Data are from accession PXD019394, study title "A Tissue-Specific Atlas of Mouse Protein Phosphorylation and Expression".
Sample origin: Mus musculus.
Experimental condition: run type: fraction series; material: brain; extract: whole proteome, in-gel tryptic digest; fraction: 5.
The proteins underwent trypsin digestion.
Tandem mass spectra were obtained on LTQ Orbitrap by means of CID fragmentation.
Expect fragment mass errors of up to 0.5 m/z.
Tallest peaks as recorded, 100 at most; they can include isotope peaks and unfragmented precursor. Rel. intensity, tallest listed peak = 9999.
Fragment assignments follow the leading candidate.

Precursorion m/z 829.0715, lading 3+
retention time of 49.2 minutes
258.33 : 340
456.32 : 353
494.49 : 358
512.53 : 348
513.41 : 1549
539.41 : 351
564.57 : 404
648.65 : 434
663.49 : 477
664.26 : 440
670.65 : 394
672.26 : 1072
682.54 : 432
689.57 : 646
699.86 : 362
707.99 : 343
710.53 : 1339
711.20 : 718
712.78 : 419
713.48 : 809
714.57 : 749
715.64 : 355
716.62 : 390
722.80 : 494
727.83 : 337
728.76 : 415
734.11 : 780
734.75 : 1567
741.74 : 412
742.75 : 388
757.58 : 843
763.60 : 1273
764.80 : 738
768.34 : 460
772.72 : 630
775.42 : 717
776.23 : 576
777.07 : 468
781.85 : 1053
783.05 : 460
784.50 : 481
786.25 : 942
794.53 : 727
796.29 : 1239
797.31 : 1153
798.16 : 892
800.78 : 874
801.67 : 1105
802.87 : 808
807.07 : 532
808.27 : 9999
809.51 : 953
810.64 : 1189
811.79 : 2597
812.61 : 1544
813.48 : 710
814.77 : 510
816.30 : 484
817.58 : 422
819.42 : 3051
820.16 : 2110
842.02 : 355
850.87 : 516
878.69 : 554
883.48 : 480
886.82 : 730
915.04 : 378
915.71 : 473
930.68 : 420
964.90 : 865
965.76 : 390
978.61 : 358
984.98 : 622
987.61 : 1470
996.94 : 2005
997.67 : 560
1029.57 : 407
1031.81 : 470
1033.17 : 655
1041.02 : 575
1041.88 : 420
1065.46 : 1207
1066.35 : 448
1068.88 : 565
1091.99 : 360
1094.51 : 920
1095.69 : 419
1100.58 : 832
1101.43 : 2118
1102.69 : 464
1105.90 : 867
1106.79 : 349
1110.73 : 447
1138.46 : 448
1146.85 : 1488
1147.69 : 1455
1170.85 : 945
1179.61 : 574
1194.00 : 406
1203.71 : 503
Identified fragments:
y_12^2+ 707.99
y_16^2+ 996.94
y_17^2+ 1065.46
y_17^3+ 710.53
y_18^2+ 1100.58
y_19^3+ 796.29
b_12^2+ 763.60
b_18^2+ 1105.90
y_16-H2O^2+ 987.61
b_6 or y_13^2+ 786.25
Assignment: VWAHYEERPVEEVM(ox)PVLEEK, very strong
Modifications: oxidation on M14 | Monoisotopic mass: 2484.1995 Da | Explained intensity: 14% | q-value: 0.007 | Protein match: Staphylococcal nuclease domain-containing protein 1 (Snd1, Q78PY7) | Protein positions: 657-676